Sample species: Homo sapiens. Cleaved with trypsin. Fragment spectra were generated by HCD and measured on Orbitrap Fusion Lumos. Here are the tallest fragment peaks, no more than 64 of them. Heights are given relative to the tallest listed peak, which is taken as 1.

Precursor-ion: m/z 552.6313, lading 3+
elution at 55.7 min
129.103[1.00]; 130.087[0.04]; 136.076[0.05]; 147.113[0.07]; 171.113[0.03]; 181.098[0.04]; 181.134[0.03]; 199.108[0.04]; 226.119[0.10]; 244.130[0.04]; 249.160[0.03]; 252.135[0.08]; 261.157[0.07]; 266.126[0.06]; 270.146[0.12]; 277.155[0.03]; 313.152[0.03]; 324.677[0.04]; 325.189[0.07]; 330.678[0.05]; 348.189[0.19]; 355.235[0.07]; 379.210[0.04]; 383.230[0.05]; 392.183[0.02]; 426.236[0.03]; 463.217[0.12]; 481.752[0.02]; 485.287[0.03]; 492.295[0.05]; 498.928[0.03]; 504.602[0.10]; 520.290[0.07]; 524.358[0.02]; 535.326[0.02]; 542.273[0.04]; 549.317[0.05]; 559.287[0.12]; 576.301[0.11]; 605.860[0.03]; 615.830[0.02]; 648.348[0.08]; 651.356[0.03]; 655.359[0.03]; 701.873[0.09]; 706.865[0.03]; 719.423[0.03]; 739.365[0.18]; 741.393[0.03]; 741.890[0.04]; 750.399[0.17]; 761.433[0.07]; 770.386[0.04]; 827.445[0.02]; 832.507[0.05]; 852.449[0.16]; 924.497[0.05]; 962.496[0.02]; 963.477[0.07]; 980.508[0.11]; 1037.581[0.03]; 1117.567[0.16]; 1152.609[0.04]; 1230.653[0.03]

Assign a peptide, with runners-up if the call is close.
[Carbamidomethyl]-VPTAIHQLYLDSNK
Conf.: 0.90
Next best: none found

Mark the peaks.
* 147.113 = y(1)
* 261.157 = y(2)
* 348.189 = y(3)
* 463.217 = y(4)
* 576.301 = y(5)
* 739.365 = y(6)
* 852.449 = y(7)
* 980.508 = y(8)
* 1117.567 = y(9)
* 559.287 = y(9)++
* 1230.653 = y(10)
* 615.830 = y(10)++
* 701.873 = y(12)++
* 750.399 = y(13)++
* 426.236 = b(4)
* 130.087 = y(1)-NH3
* 244.130 = y(2)-NH3
* 962.496 = y(8)-H2O
* 963.477 = y(8)-NH3
* 481.752 = y(8)-H2O++
* 741.393 = y(13)-H2O++
* 741.890 = y(13)-NH3++
* 129.103 = a(1)
* 171.113 = PT-CO internal
* 181.098 = PT-H2O internal
* 199.108 = PT internal
* 249.160 = LY-CO internal
* 252.135 = PTA-H2O internal
* 266.126 = HQ internal
* 270.146 = PTA internal
* 277.155 = LY internal
* 379.210 = IHQ internal
* 383.230 = PTAI internal
* 392.183 = YLD internal
* 492.295 = IHQL internal
* 520.290 = PTAIH internal
* 542.273 = HQLY internal
* 648.348 = PTAIHQ internal
* 136.076 = Y immonium

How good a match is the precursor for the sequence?
Calc. m/z 552.6299, error +2.5 ppm.